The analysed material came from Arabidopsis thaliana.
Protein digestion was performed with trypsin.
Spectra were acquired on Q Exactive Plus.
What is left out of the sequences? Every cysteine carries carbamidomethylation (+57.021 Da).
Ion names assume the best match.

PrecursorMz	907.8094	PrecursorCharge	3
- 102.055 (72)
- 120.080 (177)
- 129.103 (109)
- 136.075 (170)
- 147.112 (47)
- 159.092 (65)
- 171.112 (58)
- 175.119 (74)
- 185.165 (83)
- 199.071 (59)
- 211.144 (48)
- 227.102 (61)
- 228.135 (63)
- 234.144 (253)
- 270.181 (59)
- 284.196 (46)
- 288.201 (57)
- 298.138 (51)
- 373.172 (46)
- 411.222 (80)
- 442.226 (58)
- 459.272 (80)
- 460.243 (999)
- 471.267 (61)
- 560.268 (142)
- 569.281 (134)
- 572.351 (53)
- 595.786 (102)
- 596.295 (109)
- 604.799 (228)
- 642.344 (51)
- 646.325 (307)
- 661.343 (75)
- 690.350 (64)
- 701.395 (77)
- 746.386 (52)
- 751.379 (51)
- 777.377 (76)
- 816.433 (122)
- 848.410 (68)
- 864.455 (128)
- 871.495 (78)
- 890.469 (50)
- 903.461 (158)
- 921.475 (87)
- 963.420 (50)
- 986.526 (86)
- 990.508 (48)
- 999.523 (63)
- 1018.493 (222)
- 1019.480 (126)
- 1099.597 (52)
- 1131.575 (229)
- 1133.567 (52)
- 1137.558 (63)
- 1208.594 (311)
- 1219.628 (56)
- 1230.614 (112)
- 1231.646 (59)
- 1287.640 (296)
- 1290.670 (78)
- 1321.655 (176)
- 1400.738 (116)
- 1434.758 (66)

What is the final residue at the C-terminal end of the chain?
Lysine, written K.

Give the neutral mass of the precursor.
2720.406 Da, found by subtracting 1.00728 from the m/z and multiplying the difference by 3.

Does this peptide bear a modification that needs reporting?
Modifications to report: none.

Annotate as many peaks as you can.
* 147.112 = y1 +K
* 234.144 = y2 +S
* 460.243 = y4 +PE
* 646.325 = y5 +W
* 816.433 = y7 +GI
* 903.461 = y8 +S
* 1018.493 = y9 +D
* 1131.575 = y10 +I
* 1230.614 = y11 +V
* 1287.640 = y12 +G
* 1400.738 = y13 +I
* 1219.628 = y23++
* 171.112 = b2 +GL
* 284.196 = b3 +L
* 751.379 = b7
* 864.455 = b8 +L
* 921.475 = b9 +G
* 1137.558 = b11 +SE
* 569.281 = b11++
* 1208.594 = b12 +A
* 604.799 = b12++
* 1321.655 = b13 +I
* 661.343 = b13++
* 1434.758 = b14 +I
* 746.386 = b15++ +G
* 129.103 = y1-H2O
* 442.226 = y4-H2O
* 990.508 = b10-H2O
* 560.268 = b11-H2O++
* 595.786 = b12-H2O++
* 596.295 = b12-NH3++
* 227.102 = int(PE)
* 228.135 = int(NL)
* 270.181 = int(IGV)
* 373.172 = int(IDSG)
* 102.055 = immonium E
* 159.092 = immonium W

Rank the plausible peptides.
GLLHDTNLGSEAIIGVIDSGIWPESK
Posterior probability: 99%

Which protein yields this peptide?
Subtilisin-like protease SBT3.13 (SBT3.13, Q8GUK4), residues 145 to 170 (shared; other genes: 3).

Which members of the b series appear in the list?
b2, b3, b7, b8, b9, b11, b12, b13, b14 and b15.